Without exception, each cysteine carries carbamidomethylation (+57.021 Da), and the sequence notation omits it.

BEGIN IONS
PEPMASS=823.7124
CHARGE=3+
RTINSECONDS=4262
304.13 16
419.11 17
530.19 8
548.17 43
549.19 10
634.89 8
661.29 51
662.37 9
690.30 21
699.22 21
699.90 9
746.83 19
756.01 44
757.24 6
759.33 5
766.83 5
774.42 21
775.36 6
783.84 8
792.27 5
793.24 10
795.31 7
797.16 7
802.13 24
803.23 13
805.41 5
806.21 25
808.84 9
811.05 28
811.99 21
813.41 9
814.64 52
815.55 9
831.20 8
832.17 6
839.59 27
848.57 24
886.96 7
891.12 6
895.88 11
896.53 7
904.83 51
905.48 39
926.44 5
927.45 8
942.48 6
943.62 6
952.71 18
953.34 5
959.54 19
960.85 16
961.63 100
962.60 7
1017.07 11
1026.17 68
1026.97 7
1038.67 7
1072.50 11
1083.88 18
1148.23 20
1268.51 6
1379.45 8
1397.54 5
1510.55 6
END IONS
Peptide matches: {"ELAGQHEDDCLELQGLLEDER": "very high"}
Mods: only the fixed ones
Precursor mass error: +1.1 ppm
Intensity explained: 68%
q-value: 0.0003
Protein: Coiled-coil domain containing 136 (Ccdc136, D4AAR7)
Protein positions: 189-209
Measured neutral mass: 2468.115 Da
What each peak is: 304.13 [y2] | 419.11 [y3] | 530.19 [y4-H2O] | 548.17 [y4] | 549.19 [y4+i] | 634.89 [b11²⁺] | 661.29 [y5] | 662.37 [y5+i] | 690.30 [b12-H2O²⁺] | 699.22 [b12²⁺] | 746.83 [b13-H2O²⁺] | 756.01 [b13²⁺] | 774.42 [y6] | 775.36 [y6+i] | 795.31 [y13²⁺] | 811.05 [b14-H2O²⁺] | 813.41 [y7-H2O] | 839.59 [b15-H2O²⁺] | 848.57 [b15²⁺] | 895.88 [b16-H2O²⁺] | 904.83 [b16²⁺] | 942.48 [y8-NH3] | 952.71 [b17-H2O²⁺] | 959.54 [y8] | 961.63 [b17²⁺] | 1017.07 [b18-H2O²⁺] | 1026.17 [b18²⁺] | 1072.50 [y9] | 1083.88 [b19²⁺] | 1148.23 [b20²⁺] | 1268.51 [b11] | 1379.45 [b12-H2O] | 1397.54 [b12] | 1510.55 [b13]

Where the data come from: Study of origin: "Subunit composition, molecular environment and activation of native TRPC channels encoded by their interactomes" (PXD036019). The study covers Mus musculus and Rattus norvegicus. Experimental condition: material: brain plasma membrane-enriched fraction; extract: solubilised in ComplexioLyte CL-91. Proteins were subjected to digestion with trypsin. Fragment tolerance: 0.5 m/z.